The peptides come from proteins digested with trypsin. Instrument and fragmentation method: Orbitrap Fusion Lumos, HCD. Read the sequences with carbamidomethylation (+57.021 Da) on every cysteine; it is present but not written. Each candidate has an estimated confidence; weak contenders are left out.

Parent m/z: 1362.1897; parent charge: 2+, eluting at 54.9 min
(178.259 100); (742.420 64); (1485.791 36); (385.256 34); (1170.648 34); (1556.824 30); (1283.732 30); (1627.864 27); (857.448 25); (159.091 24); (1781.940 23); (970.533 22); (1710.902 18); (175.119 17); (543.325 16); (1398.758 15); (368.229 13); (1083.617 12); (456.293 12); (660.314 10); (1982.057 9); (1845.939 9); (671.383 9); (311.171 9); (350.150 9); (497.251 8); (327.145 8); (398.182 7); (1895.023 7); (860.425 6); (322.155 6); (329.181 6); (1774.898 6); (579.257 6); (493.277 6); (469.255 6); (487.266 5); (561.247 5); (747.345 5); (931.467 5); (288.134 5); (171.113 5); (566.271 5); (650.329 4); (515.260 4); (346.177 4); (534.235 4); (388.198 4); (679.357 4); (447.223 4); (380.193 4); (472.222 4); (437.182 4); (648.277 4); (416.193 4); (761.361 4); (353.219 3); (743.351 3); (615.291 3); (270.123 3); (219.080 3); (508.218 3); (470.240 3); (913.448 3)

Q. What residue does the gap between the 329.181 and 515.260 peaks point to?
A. Gap of 186.079 observed, consistent with residue mass 186.079 for tryptophan (W).

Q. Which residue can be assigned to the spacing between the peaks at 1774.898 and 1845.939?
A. Subtraction gives 71.041, which matches the residue mass of alanine (A) (71.037).

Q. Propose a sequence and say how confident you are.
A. VAGTWYSLAM[Oxidation]AASDISLLDAQSAPLR
How sure: firm

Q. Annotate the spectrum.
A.
742.420 → y7+
1485.791 → y14+
385.256 → y3+
1170.648 → y11+
1556.824 → y15+
1283.732 → y12+
1627.864 → y16+
857.448 → y8+
159.091 → imm W
1781.940 → y18-CH4SO+
970.533 → y9+
1710.902 → y17-CH4SO+
175.119 → y1+
543.325 → y5+
1398.758 → y13+
368.229 → y3-NH3+
1083.617 → y10+
456.293 → y4+
660.314 → b6-H2O+
1982.057 → y20-CH4SO+
1845.939 → y18+
671.383 → y6+
311.171 → b4-H2O+
350.150 → internal WY
497.251 → b5-H2O+
1895.023 → y19-CH4SO+
860.425 → b8-H2O+
322.155 → internal WY-CO
329.181 → b4+
1774.898 → y17+
487.266 → a5+
747.345 → b7-H2O+
931.467 → b9-H2O+
288.134 → internal TW
171.113 → b2+
515.260 → b5+
437.182 → internal WYS
416.193 → internal AGTW
270.123 → internal TW-H2O
219.080 → internal AM[Oxidation]
508.218 → internal GTWY

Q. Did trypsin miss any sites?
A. No site was missed.

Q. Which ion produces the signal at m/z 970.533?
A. The annotation at m/z 970.533 is y9+, which stands for the last 9 residues (LDAQSAPLR), charge 1+.

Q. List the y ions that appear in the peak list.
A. y1, y3, y4, y5, y6, y7, y8, y9, y10, y11, y12, y13, y14, y15, y16, y17 and y18.